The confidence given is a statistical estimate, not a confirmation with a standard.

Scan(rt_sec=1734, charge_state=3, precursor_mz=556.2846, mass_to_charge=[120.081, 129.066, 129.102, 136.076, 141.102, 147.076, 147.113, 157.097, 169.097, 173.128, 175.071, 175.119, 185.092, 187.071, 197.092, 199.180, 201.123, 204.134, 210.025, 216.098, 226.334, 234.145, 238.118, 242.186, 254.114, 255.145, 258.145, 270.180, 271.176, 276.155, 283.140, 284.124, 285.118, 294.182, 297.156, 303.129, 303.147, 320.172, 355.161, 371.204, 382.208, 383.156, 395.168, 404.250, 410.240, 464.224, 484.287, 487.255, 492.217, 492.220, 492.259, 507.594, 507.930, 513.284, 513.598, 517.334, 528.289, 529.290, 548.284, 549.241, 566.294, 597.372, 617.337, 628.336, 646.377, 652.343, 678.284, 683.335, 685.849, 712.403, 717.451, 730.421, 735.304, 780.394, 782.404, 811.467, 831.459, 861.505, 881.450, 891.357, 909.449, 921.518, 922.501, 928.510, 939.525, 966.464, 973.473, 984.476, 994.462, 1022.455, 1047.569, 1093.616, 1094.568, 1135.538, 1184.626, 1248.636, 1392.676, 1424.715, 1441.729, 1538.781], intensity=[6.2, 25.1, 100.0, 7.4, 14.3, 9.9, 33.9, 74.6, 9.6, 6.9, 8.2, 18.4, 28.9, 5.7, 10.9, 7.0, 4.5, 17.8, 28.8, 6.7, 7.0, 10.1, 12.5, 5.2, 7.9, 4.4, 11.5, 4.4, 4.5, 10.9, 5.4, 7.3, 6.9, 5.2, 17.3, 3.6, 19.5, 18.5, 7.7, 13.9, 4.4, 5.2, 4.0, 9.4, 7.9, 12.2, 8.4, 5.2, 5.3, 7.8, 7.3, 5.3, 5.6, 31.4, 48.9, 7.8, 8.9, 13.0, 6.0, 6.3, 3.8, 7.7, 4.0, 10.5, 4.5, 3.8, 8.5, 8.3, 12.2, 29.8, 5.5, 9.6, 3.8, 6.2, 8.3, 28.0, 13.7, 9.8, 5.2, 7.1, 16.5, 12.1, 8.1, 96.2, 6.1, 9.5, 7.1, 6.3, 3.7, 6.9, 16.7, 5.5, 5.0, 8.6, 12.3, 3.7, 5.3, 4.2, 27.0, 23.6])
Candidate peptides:
- GAPADAHGEGSSLLKEK, very high
Modified residues: none | Elemental formula: C70H115N21O26 | Monoisotopic mass: 1665.8322 Da | Explained intensity: 30% | Bond coverage: 12 of 16 | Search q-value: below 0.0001 | Organism: Rattus norvegicus | Order taken from the database: G1-A2, G8-E9, G10-S11, S12-L13
Peak annotations:
- 129.102: y1-H2O
- 513.598: y15 3+
- 147.113: y1
- 1441.729: y14
- 129.066: b2
- 1538.781: y15
- 297.156: b4
- 1047.569: y10
- 1184.626: y11
- 685.849: y13 2+
- 258.145: y2-H2O
- 276.155: y2
- 628.336: y12 2+
- 861.505: y8
- 404.250: y3
- 517.334: y4
- 717.451: y6
Apparently also in the isolation window: SPPGQVTEAVK, 2+, precursor 556.80. Ions: b2 185.092, b6 566.294, y6 646.377, y8 831.459, y9 928.510

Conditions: The analysed material came from Rattus norvegicus. Sample details: strain: Brown Norway; material: visual cortex; treatment: orchiectomy. The sample was digested using trypsin. Instrument for these spectra: Orbitrap Exploris 480.